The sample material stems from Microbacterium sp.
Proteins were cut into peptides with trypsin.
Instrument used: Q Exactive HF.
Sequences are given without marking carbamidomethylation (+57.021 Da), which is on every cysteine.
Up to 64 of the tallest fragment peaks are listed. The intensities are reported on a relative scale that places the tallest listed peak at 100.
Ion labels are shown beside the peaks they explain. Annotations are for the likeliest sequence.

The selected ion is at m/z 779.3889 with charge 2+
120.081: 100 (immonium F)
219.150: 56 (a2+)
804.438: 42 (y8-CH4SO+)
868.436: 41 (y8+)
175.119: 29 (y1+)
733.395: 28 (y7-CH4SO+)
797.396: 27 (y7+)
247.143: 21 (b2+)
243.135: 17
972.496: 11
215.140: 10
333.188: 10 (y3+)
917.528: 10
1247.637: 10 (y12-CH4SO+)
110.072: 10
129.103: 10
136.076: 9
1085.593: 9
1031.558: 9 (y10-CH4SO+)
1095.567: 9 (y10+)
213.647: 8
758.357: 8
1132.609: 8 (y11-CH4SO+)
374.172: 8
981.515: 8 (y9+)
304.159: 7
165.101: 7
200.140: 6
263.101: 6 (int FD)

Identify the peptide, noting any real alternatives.
VFDTNLAGM(ox)LFSAR
Certainty: secure, 99%
Other candidates: n/a

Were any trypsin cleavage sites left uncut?
The peptide contains none.

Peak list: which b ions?
b2.

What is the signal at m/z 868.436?
The peak at m/z 868.436 belongs to y8+, i.e. the last 8 residues (AGMLFSAR), charge 1+.

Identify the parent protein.
SDR family oxidoreductase (NMQ05_15120, A0ACD4B4K0, Microbacterium maritypicum), residues 157 to 170; number of other genes with the same peptide: 2.